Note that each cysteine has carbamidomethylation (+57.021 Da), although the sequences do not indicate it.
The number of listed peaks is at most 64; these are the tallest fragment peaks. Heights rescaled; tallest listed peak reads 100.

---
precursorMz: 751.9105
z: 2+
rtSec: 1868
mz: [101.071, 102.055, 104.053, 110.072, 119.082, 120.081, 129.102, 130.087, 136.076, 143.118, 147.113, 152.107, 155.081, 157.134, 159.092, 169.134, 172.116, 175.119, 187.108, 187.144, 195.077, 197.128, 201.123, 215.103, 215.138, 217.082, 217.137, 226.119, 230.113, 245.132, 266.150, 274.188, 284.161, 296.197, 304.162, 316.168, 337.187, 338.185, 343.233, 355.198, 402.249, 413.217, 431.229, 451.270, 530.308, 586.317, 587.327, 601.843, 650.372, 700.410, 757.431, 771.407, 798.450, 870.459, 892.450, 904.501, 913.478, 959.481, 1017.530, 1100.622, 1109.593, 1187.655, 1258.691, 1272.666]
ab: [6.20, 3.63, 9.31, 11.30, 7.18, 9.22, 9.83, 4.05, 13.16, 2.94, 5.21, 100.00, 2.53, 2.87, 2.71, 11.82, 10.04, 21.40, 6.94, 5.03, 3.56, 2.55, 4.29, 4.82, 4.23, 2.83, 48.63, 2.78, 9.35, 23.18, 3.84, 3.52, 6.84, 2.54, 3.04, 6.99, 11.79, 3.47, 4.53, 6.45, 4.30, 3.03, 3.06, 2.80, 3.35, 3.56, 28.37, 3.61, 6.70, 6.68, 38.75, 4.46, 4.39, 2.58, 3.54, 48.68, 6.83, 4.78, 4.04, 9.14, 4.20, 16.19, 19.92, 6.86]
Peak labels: imm Q at 101.071; imm M at 104.053; imm F at 120.081; y1 at 175.119; a2 at 217.137; b2 at 245.132; int SK[Crotonyl]-H2O at 266.150; y2 at 274.188; int SK[Crotonyl] at 284.161; b3 at 316.168; int ASK[Crotonyl]-H2O at 337.187; int ASK[Crotonyl] at 355.198; y3 at 402.249; int GQQV at 413.217; int SK[Crotonyl]F at 431.229; y4 at 530.308; y5 at 587.327; y6 at 700.410; y7 at 757.431; y8 at 904.501; y9 at 1100.622; y10 at 1187.655; y11 at 1258.691
Best hit: MIASK[Crotonyl]FGIGQQVR (99%)
Mods: crotonylation on K5
Molecular formula: C67H111N19O18S
Calculated mass: 1501.8075 Da
Precursor error: -0.7 ppm
Bond coverage: 11 of 12
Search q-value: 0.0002
Taxon: Escherichia coli

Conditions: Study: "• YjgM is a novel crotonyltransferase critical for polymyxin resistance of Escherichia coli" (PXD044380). The sample analysed here came from Escherichia coli. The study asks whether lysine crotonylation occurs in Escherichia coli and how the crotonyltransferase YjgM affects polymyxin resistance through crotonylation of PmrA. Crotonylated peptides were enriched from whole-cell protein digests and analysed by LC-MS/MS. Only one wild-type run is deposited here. Recorded for this sample: material: whole-cell protein; genotype: wild type; extract: crotonyl-lysine peptide enrichment. The protease used was trypsin. Peptides were fragmented with HCD and the spectra were recorded on Q Exactive.